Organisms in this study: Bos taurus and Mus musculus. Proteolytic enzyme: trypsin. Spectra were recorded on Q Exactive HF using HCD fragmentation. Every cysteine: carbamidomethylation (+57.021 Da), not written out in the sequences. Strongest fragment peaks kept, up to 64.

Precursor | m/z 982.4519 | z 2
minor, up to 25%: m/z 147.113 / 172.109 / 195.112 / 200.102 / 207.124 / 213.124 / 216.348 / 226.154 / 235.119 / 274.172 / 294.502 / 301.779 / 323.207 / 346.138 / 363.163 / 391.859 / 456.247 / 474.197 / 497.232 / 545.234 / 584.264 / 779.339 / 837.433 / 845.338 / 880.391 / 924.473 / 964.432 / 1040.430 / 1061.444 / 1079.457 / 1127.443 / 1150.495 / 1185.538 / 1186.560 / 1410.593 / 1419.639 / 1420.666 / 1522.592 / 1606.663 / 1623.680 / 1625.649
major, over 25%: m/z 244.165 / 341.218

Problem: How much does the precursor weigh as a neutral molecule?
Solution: 1962.889 Da, obtained as 2 × (m/z − 1.00728).

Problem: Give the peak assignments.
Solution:
147.113	y1 +K
244.165	y2 +P
341.218	y3 +P
456.247	y4 +D
837.433	y8
924.473	y9 +S
1185.538	y11 +TC
346.138	b3 +(-17.03)-QYA
474.197	b4 +Q
545.234	b5 +A
779.339	b7 +PH
880.391	b8 +T
1040.430	b9 +C
1127.443	b10 +S
1623.680	b15
226.154	y2-H2O
323.207	y3-H2O
1606.663	b15-NH3
172.109	internal-AQ-CO
195.112	internal-PP
200.102	internal-AQ
207.124	internal-PH-CO
235.119	internal-PH
363.163	internal-YAQ
497.232	internal-PGQVD

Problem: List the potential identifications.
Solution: (-17.03)-QYAQAPHTCSPGQVDPPK (prob. 99%)

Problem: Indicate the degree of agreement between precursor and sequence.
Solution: Calculated m/z: 982.4520; error: -0.1 ppm.

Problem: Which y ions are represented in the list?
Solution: y1, y2, y3, y4, y8, y9 and y11.

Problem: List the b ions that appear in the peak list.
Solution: b3, b4, b5, b7, b8, b9, b10 and b15.

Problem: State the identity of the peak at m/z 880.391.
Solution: You are looking at b8 at m/z 880.391, which corresponds to the first 8 residues (QYAQAPHT), charge 1+.